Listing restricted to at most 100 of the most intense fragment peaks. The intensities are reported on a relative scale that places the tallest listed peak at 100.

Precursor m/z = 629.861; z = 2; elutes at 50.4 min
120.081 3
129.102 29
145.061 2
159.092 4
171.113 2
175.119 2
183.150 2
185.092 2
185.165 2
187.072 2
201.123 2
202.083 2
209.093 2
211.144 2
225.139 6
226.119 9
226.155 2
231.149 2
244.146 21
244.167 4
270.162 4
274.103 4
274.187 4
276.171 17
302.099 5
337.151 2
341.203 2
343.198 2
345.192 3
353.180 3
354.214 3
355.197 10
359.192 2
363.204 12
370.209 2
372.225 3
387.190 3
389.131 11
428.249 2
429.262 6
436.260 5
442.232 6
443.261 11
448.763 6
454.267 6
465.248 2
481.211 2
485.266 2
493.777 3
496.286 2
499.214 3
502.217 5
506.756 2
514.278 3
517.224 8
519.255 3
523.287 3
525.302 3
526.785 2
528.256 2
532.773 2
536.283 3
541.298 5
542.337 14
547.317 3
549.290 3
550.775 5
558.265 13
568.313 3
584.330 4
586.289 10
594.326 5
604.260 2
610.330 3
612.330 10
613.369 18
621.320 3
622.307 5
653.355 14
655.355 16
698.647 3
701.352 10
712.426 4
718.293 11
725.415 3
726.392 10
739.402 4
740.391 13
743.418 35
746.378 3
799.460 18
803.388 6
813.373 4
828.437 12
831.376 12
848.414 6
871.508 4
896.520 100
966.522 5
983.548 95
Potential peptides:
1. FKSPSVAVAQPK (confident, 99%)
Mods: none
Formula: C58H95N15O16
Calculated mass: 1257.7081 Da
Intensity explained: 49%
Bond coverage: 9 of 11
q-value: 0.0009
Source protein: Electrogenic aspartate/glutamate antiporter SLC25A12, mitochondrial (Slc25a12, Q8BH59)
Position in protein: 660-671
Neutral mass: 1257.707 Da
Peak assignments: y(2) = 244.167, y(3) = 372.225, y(4) = 443.261, y(5) = 542.337, y(6) = 613.369, y(7) = 712.426, y(8) = 799.460, y(9) = 896.520, y(9)^2 = 448.763, y(10) = 983.548, b(2) = 276.171, b(3) = 363.204, y(1)-18 = 129.102, y(2)-18 = 226.155, y(3)-18 = 354.214, y(3)-17 = 355.197, y(5)-17 = 525.302, y(10)-17 = 966.522, y(11)-18^2 = 547.317, b(3)-18 = 345.192, int(VA) = 171.113, int(SP) = 185.092, int(QP) = 226.119, int(AVAQ) = 370.209, int(PSVAV) = 454.267, immonium F = 120.081

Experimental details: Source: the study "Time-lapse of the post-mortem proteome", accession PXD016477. In terms of species, the sample is from Mus musculus. The sample: strain: CBB6F1; material: mandible (dentary); genotype: wild type; treatment: post-mortem at 21 °C; time: 24 h post-mortem. Peptides were generated by digestion with trypsin. Data acquired on Q Exactive.